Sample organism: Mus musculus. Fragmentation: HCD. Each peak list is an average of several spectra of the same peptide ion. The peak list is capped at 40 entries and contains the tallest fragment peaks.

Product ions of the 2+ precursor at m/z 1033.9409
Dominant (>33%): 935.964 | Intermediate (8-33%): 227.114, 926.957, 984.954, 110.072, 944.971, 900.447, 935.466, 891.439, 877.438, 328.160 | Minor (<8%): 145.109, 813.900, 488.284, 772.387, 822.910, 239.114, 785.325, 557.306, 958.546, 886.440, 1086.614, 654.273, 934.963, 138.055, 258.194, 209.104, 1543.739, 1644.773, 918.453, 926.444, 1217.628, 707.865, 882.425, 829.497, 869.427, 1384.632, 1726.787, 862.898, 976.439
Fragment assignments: 110.07 H immonium, 145.11 tag ion, 209.10 y(2)-H2O, 227.11 y(2), 258.19 b(1), 328.16 y(3), 488.28 b(3), 557.31 b(4)-H3PO4, 654.27 y(6)-H3PO4, 785.33 y(7)-H3PO4, 829.50 b(5)-H3PO4, 958.55 b(6)-H3PO4, 984.95 precursor-H3PO4^2+, 1086.61 b(7)-H3PO4, 1217.63 b(8)-H3PO4, 1384.63 b(9)-H3PO4
Candidates, best first:
#1 (+144.10)-LTES(+79.97)K(+144.10)EQMS(+79.97)QETHA: 0.95
Calculated monoisotopic mass: 2065.8672 Da
Share of listed intensity explained: 34%
Backbone bonds with an ion: 4 of 13
Protein match: Hepatic triacylglycerol lipase (Lipc, P27656)
Residues: 495-508
Taxon: Mus musculus
Residues whose order the peaks leave open: T2-E3, S4-E11, H13-A14